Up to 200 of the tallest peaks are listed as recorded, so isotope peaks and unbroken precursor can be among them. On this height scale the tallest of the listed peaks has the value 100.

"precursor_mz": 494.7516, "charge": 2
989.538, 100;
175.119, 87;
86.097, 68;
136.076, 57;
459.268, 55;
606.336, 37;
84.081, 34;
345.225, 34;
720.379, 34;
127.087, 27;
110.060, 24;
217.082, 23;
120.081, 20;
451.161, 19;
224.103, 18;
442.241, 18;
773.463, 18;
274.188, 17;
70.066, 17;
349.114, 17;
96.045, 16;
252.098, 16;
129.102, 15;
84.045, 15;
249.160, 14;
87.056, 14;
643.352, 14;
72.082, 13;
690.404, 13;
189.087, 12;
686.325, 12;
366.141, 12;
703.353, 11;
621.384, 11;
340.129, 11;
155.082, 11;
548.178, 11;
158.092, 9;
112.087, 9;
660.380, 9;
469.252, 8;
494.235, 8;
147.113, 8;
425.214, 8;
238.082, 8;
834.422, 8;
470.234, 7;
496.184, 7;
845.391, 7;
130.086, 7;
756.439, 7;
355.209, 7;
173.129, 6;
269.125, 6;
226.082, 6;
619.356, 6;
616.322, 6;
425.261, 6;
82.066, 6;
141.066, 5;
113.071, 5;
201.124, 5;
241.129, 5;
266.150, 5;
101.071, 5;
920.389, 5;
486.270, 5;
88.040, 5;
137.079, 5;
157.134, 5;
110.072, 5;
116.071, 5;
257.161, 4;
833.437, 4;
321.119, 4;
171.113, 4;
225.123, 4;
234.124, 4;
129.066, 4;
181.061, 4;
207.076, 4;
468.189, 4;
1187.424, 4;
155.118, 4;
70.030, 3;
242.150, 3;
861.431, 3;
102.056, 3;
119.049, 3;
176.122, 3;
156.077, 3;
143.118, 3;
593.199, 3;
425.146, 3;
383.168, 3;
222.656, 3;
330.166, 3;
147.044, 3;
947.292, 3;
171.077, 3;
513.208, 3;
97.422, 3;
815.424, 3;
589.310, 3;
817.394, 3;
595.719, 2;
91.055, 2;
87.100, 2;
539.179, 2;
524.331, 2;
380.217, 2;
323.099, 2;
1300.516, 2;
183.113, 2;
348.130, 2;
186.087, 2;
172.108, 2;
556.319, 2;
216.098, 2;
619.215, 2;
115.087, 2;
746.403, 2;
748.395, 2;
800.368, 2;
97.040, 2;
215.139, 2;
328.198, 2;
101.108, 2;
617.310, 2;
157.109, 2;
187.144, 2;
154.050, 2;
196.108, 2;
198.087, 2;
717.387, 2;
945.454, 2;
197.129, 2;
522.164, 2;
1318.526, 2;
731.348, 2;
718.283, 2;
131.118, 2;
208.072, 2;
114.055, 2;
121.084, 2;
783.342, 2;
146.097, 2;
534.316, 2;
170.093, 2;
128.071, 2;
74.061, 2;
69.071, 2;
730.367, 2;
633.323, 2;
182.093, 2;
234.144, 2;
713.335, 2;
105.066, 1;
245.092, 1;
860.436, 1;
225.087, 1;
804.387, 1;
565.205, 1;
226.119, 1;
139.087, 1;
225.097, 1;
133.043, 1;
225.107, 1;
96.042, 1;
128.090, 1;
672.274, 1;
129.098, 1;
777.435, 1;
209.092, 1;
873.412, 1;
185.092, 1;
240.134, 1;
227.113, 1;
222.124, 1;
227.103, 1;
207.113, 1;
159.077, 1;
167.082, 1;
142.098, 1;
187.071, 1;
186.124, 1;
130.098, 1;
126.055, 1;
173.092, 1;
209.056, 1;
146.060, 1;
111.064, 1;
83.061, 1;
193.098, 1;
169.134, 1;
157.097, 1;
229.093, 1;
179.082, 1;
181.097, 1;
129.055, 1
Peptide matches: {"[Delta:H(2)C(2)]-QNNFNAVR": 0.90}
Error: +0.0 ppm | Intensity explained: 34% | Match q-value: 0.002 | Protein: Beta-galactosidase (lacZ, P00722) | Position in protein: 382-389 | Organism: Escherichia coli | Order taken from the database: none
Ions assigned:
175.119 y1
274.188 y2
345.225 y3
459.268 y4
606.336 y5
720.379 y6
834.422 y7
155.082 b1
269.125 b2
383.168 b3
157.109 y1-H2O
158.092 y1-NH3
257.161 y2-NH3
328.198 y3-NH3
442.241 y4-NH3
589.310 y5-NH3
703.353 y6-NH3
817.394 y7-NH3
252.098 b2-NH3
366.141 b3-NH3
513.208 b4-NH3
127.087 a1
241.129 a2
72.082 Imm-V
84.045 Imm-Q-NH3
87.056 Imm-N
101.071 Imm-Q
112.087 Imm-R-NH3
120.081 Imm-F
121.084 Imm-F+i
128.090 a1+i
176.122 y1+i

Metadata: Species in the dataset: Homo sapiens and Mus musculus. C2 myotube lysate incubated with Ni-NTA beads carrying His-tagged FLNc d1-3 or d18-21; elution in Laemmli buffer, SDS-PAGE, one band per lane, in-gel tryptic digest; nano-LC (µPAC C18, 1 h gradient) on Q Exactive Plus, HCD. Conditions of this sample: strain: C2 myotubes; material: myotube lysate pull-down eluate (gel band). Proteins were cut into peptides with trypsin. Where isotope peaks gave a fragment's charge, it was converted to its singly charged m/z.